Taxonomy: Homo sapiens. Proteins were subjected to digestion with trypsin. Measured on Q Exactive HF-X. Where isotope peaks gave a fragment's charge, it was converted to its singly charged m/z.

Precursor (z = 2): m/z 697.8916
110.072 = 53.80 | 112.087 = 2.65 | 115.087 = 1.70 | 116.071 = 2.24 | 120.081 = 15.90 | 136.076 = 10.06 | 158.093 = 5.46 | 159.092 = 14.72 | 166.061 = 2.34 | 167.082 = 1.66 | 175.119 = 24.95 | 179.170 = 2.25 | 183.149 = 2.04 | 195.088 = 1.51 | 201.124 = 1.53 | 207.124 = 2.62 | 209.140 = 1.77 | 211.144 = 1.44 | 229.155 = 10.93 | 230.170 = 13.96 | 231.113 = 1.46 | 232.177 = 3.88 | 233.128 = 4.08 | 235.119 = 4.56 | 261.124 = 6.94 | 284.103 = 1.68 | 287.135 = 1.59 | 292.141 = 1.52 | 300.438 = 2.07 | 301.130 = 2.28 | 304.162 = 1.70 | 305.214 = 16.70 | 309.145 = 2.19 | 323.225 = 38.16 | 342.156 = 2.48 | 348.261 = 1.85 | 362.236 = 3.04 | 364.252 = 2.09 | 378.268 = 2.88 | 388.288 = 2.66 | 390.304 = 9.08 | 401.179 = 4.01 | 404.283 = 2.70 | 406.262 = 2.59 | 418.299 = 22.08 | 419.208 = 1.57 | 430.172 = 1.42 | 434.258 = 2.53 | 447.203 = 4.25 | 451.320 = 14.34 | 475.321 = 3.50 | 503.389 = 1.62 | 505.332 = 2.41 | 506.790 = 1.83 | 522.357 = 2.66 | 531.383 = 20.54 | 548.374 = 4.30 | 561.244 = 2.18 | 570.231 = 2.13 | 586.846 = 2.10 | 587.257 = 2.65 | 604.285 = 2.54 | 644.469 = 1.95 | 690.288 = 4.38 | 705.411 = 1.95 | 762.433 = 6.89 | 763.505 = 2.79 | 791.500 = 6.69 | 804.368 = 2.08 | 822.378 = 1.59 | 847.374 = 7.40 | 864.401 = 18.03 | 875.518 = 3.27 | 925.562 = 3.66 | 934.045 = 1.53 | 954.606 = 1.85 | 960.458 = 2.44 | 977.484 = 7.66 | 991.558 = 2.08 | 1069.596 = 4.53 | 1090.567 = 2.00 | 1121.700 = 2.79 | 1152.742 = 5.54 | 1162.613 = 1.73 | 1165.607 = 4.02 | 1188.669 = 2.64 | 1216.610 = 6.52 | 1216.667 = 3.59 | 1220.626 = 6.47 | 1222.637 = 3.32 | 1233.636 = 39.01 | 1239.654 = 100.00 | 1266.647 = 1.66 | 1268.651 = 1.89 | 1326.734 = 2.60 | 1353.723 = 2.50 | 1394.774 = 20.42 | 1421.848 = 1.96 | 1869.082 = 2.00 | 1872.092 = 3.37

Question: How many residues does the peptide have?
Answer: 8 residues long.

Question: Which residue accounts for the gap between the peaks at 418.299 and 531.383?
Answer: The distance between the peaks is 113.084, which fits the residue mass of leucine or isoleucine (L/I), 113.084.

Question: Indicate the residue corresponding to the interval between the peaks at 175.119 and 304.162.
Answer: The peaks are 129.043 apart, matching glutamate (E) with residue mass 129.043.

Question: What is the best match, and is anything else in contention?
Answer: (tmtpro)-LLPYWNER, probability 0.95

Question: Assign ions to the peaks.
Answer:
112.087 imm. R-17
136.076 imm. Y
158.093 y1-17
159.092 imm. W
175.119 y1
287.135 y2-17
304.162 y2
305.214 whole tag
390.304 a1
401.179 y3-17
418.299 b1
430.172 internal WNE
447.203 internal PYW
503.389 a2
531.383 b2
561.244 internal PYWN
587.257 y4-17
604.285 y4
690.288 internal PYWNE
763.505 a4
791.500 b4
847.374 y6-17
864.401 y6
960.458 y7-17
977.484 y7
1394.774 precursor